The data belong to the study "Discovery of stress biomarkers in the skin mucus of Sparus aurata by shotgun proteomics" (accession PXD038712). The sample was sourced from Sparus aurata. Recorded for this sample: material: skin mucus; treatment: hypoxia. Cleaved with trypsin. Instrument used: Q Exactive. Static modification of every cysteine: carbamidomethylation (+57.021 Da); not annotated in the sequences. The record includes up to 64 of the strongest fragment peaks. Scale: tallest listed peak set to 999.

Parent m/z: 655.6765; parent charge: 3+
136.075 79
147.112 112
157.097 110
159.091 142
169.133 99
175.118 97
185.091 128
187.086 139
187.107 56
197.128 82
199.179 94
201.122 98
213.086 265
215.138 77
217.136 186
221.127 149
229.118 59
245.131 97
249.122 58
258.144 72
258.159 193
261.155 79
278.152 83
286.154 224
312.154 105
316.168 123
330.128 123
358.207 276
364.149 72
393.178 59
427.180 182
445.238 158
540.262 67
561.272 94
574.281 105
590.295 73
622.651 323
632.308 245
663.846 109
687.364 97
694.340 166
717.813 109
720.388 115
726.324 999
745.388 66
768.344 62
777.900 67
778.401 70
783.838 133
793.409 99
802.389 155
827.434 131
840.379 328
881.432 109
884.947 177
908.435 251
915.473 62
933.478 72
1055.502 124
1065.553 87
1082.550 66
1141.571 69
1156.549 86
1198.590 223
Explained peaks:
| m/z | ion |
|---|---|
| 147.112 | y1 +K |
| 261.155 | y3 +GG |
| 358.207 | y4 +P |
| 445.238 | y5 +S |
| 574.281 | y6 +E |
| 687.364 | y7 +I |
| 802.389 | y8 +D |
| 915.473 | y9 +I |
| 1141.571 | y11 +PE |
| 1198.590 | y12 +G |
| 663.846 | y13^2 +K |
| 720.388 | y14^2 +I |
| 777.900 | y15^2 +D |
| 827.434 | y16^2 +V |
| 884.947 | y17^2 +D |
| 933.478 | y18^2 +P |
| 622.651 | y18^3 |
| 197.128 | b2 +VP |
| 312.154 | b3 +D |
| 187.107 | y2-17 |
| 169.133 | a2 |
| 330.128 | internal-DVD |
| 427.180 | internal-PDVD |
| 540.262 | internal-PDVDI |
| 778.401 | y15^2+i |
Best match: VPDVDIKGPEIDIESPGGK
How sure: almost certain
Intensity explained: 35%
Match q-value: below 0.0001
Organism: Sparus aurata
Measured neutral mass: 1964.008 Da
Stretches of unproven order: P9-E10